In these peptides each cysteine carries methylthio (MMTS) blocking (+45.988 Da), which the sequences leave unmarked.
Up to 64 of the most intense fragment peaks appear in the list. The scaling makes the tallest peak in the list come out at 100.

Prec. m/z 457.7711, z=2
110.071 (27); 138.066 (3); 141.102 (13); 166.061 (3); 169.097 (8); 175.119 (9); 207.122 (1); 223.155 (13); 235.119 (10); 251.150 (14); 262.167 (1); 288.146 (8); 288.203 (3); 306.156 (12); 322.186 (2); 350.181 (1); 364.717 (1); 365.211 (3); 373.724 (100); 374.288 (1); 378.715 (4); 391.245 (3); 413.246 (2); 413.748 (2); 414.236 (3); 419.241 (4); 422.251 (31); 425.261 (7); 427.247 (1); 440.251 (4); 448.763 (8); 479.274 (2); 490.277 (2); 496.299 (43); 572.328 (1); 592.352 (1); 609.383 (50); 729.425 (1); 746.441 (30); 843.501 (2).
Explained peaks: 110.071 -> imm(H), 141.102 -> a2, 169.097 -> b2, 175.119 -> y1, 207.122 -> internal PH-CO, 223.155 -> internal HL-CO, 235.119 -> internal PH, 251.150 -> internal HL, 288.146 -> b3-H2O, 288.203 -> y2, 306.156 -> b3, 322.186 -> internal HLA, 365.211 -> y6-NH3^2, 373.724 -> y6^2, 391.245 -> a4, 419.241 -> b4, 422.251 -> y7^2, 425.261 -> y3, 448.763 -> precursor-H2O^2, 479.274 -> y4-NH3, 490.277 -> b5, 496.299 -> y4, 592.352 -> y5-NH3, 609.383 -> y5, 746.441 -> y6, 843.501 -> y7
Peptide call: APHLAHLR
Probability correct: 0.99
Modifications: none
Precursor error: +3.3 ppm
Intensity explained: 94%
Bonds covered: 7 of 7
Observed mass: 913.528 Da

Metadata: Sample source (organism): Rattus norvegicus. Experimental condition: strain: BXH6 recombinant inbred; material: liver; genotype: Tuft1 nonsense mutant. Protease: trypsin. MS/MS on Orbitrap Exploris 480, fragmentation by HCD.